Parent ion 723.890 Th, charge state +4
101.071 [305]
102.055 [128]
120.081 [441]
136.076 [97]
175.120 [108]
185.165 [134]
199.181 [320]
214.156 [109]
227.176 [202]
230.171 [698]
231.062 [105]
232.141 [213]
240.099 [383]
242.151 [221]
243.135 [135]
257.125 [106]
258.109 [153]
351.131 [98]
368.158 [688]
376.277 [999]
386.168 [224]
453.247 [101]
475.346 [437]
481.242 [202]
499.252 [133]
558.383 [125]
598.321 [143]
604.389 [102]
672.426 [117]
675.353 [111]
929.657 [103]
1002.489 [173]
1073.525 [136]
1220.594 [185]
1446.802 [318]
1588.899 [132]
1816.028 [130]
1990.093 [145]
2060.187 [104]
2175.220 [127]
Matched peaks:
101.071: immonium Q
102.055: a1+
230.171: tag ion
240.099: b2-H2O+
258.109: b2+
368.158: b3-H2O+
376.277: y1+
386.168: b3+
475.346: y2+
481.242: b4-H2O+
499.252: b4+
558.383: y3-CH4SO+
598.321: b5+
672.426: y4-CH4SO+
675.353: SK(tmt)DD internal
1588.899: y10-CH4SO+
1816.028: y13-CH4SO+
1990.093: y15-CH4SO+
Putative peptide: EQQIVIQSSGGLSK(tmt)DDIENM(ox)VK(tmt)
Est. probability: 90%
Other possibilities: none close
PTMs: a TMT 6/10/11-plex tag on K14, oxidation on M20 and a TMT 6/10/11-plex tag on K22 | Elemental formula: C117[13C]8H212N30[15N]2O43S | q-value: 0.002 | Source protein: Stress-70 protein, mitochondrial (HSPA9, P38646) | Position in protein: 542-563 | Species: Homo sapiens | Observed mass: 2891.531 Da

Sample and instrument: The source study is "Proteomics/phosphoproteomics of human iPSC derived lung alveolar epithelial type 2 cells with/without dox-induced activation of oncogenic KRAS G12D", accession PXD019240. The sample was obtained from Homo sapiens. Conditions of this sample: strain: iPSC line with NKX2-1 GFP and SFTPC tdTomato reporters; material: iPSC-derived alveolar epithelial type 2 cells; genotype: doxycycline-inducible KRAS G12D in AAVS1; extract: whole proteome; tmt mix: doxycycline vs vehicle. Enzyme used for proteolysis: trypsin. Spectra from Q Exactive HF-X. These are deconvoluted peaks, so an ion of higher charge, the precursor included, can appear at its 1+ m/z.